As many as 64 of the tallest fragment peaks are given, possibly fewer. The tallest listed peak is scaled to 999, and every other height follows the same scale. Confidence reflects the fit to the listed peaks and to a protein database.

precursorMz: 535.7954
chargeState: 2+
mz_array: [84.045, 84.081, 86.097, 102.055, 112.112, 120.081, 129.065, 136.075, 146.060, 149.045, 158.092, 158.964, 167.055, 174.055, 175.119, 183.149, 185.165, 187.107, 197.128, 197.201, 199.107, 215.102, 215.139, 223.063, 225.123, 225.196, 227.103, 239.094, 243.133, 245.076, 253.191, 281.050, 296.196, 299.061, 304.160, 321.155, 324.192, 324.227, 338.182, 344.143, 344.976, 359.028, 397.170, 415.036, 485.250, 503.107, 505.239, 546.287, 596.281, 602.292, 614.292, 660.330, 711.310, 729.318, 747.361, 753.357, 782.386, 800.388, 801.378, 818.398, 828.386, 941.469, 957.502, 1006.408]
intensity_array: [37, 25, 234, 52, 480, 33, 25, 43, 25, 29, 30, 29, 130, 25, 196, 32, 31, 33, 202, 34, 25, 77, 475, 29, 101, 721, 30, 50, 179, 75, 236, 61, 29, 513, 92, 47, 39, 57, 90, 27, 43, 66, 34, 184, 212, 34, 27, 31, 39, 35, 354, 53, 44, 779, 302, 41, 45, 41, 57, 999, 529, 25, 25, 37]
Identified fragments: 175.119 = y1 +R; 304.160 = y2 +E; 546.287 = y4 +LE; 660.330 = y5 +N; 747.361 = y6 +S; 818.398 = y7 +A; 253.191 = b2 +[Delta:H(2)C(2)]-LL; 324.227 = b3 +A; 158.092 = y1-NH3; 800.388 = y7-H2O; 801.378 = y7-NH3; 112.112 = a1; 225.196 = a2; 215.139 = int LE-CO; 225.123 = int LE-H2O; 243.133 = int LE; 84.045 = Imm-E-H2O; 86.097 = Imm-L/I; 102.055 = Imm-E
Assignment: [Delta:H(2)C(2)]-LLASNLEER
How sure: tentative, 45%
Not ruled out: n/a

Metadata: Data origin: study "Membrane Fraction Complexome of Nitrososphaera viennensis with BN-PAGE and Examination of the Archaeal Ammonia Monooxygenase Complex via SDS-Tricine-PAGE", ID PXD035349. The sample is from Nitrososphaera viennensis EN76. The sample: strain: EN76; material: membrane fraction; medium: freshwater medium with ammonium chloride and pyruvate; setting: continuous bioreactor culture; extract: n-dodecyl-beta-D-maltoside solubilised membrane proteins, gel bands. The proteins underwent trypsin digestion. The spectra were recorded on Q Exactive HF. The software merged each recognised isotope cluster into one peak at charge 1.